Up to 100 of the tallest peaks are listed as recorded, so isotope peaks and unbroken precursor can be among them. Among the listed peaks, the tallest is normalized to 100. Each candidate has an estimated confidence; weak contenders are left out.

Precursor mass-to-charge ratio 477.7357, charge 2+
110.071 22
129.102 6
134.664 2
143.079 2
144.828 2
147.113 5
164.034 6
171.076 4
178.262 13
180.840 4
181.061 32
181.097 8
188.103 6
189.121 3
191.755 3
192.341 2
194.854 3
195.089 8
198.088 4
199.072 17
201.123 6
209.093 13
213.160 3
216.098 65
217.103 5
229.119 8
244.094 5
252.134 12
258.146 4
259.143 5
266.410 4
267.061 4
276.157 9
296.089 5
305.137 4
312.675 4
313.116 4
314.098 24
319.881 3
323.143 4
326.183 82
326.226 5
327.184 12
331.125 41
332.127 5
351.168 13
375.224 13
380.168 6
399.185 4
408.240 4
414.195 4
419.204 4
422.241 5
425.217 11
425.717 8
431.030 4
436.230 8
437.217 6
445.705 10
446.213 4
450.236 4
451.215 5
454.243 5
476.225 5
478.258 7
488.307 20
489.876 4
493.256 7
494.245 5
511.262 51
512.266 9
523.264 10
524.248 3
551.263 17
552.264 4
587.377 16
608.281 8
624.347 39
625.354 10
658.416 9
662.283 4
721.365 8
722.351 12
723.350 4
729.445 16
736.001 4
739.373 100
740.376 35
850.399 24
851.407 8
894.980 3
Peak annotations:
y7 739.37
y3 326.18
b2 216.10
y5 511.26
b3 331.13
y6 624.35
y7 iso1 740.38
y8-NH3 850.40
b3-NH3 314.10
immonium H 110.07
b2-NH3 199.07
y7-NH3 722.35
y3 iso1 327.18
y8-H2O^2 425.22
y6 iso1 625.35
y5 iso1 512.27
y4-H2O 436.23
y8-NH3 iso1 851.41
DL internal 229.12
y7-H2O 721.37
y8-H2O^2 iso1 425.72
HG internal 195.09
y4-NH3 437.22
a2 188.10
GQHG internal 380.17
DL-CO internal 201.12
y4 454.24
b2 iso1 217.10
QD internal 244.09
b3 iso1 332.13
y6^2 312.68
y7-NH3 iso1 723.35
b3-H2O 313.12
b2-H2O 198.09
y2 189.12
Possible sequences:
1. SQDLGQHGL: almost certain
Modified residues: none
Formula: C39H63N13O15
Mass error: +0.2 ppm
Share of listed intensity explained: 63%
Cleavages seen: 6 of 8
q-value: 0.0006
Protein: Serglycin (SRGN, P10124)
Protein positions: 144-152
Measured neutral mass: 953.457 Da
Order taken from the database: S1-Q2, G8-L9

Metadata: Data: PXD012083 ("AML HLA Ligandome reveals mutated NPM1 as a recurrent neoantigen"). The sample under study is from Homo sapiens. Recorded for this sample: clinical group: acute myeloid leukemia; extract: HLA-bound peptides (immunoprecipitation). The peptides were analyzed without enzymatic digestion. Ions fragmented via HCD.